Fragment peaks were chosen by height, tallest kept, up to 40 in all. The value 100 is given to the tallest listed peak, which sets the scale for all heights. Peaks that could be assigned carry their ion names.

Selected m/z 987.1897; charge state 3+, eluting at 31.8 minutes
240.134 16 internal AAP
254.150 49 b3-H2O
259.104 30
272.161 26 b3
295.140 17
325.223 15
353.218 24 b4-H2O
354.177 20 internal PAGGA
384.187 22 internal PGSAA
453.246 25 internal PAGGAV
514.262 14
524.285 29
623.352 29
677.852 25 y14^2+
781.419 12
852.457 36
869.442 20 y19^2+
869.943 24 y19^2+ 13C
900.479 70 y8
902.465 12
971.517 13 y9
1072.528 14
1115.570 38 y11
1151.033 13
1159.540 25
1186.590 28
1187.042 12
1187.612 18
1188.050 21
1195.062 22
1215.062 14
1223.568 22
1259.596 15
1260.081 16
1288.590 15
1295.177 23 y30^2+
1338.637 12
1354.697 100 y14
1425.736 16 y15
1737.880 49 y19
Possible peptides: {"LASVPAGGAVAVSAAPGSAAPAAGSAPAAAEEK[+57.0215]K": "doubtful", "LASVPAGGAVAVSAAPGSAAPAAGSAPAAAE[+57.0215]EKK": "doubtful", "LASVPAGGAVAVSAAPGSAAPAAGSAPAAAEE[+57.0215]KK": "doubtful"}
Same sequence; the site is what is uncertain.
Precursor neutral mass: 2958.547 Da

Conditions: Source species: Homo sapiens. Experimental condition: strain: HEK293T; material: cells; treatment: paclitaxel (mitotic arrest); time: mitosis; medium: DMEM with 10% fetal bovine serum; extract: anti-FLAG immunoprecipitation, in-gel digest. The peptides come from proteins digested with trypsin. Spectra were acquired by HCD fragmentation; the instrument was Q Exactive HF.